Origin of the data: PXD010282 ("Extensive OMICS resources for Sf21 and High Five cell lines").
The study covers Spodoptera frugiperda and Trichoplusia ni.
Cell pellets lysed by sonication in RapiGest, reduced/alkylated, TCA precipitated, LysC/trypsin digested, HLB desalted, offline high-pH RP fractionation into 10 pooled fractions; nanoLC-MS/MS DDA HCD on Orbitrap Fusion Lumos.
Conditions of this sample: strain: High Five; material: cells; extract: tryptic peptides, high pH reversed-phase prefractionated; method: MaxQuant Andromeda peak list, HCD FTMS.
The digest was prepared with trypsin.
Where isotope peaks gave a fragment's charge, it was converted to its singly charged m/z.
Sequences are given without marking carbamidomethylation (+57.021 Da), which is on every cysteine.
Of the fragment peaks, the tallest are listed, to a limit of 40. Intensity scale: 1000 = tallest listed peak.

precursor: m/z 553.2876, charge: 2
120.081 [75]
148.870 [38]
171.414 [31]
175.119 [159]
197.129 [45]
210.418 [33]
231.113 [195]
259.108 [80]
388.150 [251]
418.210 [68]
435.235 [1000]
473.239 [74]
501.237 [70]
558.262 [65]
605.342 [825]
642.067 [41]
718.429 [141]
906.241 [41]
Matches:
* (pyro)-QFEIGIPYR (99%)
Mods: cyclisation to pyroglutamate on the N-terminus | Molecular formula: C53H76N12O14 | Precursor mass error: +0.2 ppm | Explained intensity: 93% | Bond coverage: 6 of 8 | Source protein: Mitoguardin (LOC113493252, A0A7E5VF37) | Position in protein: 280-288
Fragment ions:
imm. F: 120.081
y1: 175.119
a2: 231.113
b2: 259.108
b3: 388.150
y3-NH3: 418.210
y3: 435.235
a4: 473.239
b4: 501.237
b5: 558.262
y5: 605.342
y6: 718.429